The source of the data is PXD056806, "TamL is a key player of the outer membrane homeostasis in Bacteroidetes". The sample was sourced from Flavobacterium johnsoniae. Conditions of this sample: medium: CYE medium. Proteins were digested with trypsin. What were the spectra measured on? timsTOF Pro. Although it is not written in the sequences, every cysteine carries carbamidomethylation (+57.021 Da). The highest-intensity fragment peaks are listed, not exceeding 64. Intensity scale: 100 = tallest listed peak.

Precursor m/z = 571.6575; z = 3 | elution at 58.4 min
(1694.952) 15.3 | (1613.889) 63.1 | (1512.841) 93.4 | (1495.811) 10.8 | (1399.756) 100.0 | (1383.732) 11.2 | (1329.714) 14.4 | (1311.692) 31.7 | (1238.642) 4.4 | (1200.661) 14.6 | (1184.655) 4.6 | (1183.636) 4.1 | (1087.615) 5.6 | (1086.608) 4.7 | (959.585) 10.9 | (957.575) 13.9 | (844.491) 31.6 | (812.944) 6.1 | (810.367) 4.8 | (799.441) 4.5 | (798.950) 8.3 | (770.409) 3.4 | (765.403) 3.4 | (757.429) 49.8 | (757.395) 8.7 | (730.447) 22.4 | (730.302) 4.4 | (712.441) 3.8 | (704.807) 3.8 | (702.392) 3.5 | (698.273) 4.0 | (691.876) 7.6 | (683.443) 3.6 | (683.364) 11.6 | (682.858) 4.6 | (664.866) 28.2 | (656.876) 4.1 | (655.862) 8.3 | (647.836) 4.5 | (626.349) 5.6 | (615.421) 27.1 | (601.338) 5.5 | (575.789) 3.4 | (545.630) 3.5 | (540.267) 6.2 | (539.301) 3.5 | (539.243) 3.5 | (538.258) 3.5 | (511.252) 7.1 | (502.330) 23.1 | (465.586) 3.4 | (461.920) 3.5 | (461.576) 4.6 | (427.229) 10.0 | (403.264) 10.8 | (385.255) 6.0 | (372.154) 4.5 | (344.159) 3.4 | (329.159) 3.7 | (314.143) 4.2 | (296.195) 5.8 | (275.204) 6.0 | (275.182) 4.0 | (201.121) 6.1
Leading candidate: VTLAQNELNDLVQKK
P(correct): 0.99
Chemical formula: C74H129N21O25
Theoretical neutral mass: 1711.9468 Da
Explained intensity: 66%
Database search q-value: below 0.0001
Source protein: Outer membrane protein beta-barrel domain-containing protein (Fjoh_1789, A5FIZ8)
Marked peaks: 1399.76 = y12, 1512.84 = y13, 1613.89 = y14, 1311.69 = y11-NH3, 844.49 = y7, 664.87 = y11^2, 615.42 = y5, 502.33 = y4, 730.45 = y6, 1200.66 = y10, 957.58 = y8, 403.26 = y3, 1495.81 = y13-NH3, 427.23 = internal LAQN, 655.86 = y11-H2O^2, 201.12 = b2, 385.26 = y3-H2O, 296.20 = b3-H2O, 1087.62 = y9+i, 1086.61 = y9, 372.15 = internal QNE, 1183.64 = y10-NH3, 712.44 = y6-H2O